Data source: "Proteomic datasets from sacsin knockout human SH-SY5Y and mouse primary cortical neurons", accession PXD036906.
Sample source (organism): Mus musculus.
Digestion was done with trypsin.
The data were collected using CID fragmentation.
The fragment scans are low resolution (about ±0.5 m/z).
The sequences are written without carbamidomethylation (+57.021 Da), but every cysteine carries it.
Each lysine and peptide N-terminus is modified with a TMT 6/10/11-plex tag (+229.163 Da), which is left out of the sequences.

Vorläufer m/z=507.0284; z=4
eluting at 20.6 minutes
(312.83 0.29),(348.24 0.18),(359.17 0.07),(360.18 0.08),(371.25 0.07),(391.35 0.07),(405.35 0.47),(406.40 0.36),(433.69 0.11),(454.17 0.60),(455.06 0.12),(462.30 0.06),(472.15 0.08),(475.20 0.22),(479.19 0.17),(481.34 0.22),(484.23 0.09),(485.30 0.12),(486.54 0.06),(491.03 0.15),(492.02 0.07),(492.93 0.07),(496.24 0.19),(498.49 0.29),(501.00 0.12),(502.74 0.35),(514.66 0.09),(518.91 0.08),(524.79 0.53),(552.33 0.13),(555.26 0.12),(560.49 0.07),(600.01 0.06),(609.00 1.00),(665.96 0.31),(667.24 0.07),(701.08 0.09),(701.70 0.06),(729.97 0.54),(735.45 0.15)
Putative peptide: SHIGANPQNQGHALPVR (firm, 99%)
Molecular formula: C84[13C]4H142N29[15N]O25; Calculated mass: 2024.0867 Da; Mass error: -1.1 ppm; Share of listed intensity explained: 63%; Bond coverage: 10 of 16; Stretches of unproven order: S1-H2, N9-H12, P15-R17
Fragment matches: 312.83 [b4²⁺], 348.24 [b5²⁺], 371.25 [y3], 405.35 [b6²⁺], 454.17 [b2], 455.06 [b2 isotope], 484.23 [y4], 491.03 [b12³⁺], 496.24 [y9²⁺], 502.74 [p-H2O⁴⁺], 524.79 [y15³⁺], 555.26 [y5], 560.49 [y10²⁺], 609.00 [y11²⁺], 665.96 [y12²⁺], 729.97 [y14²⁺]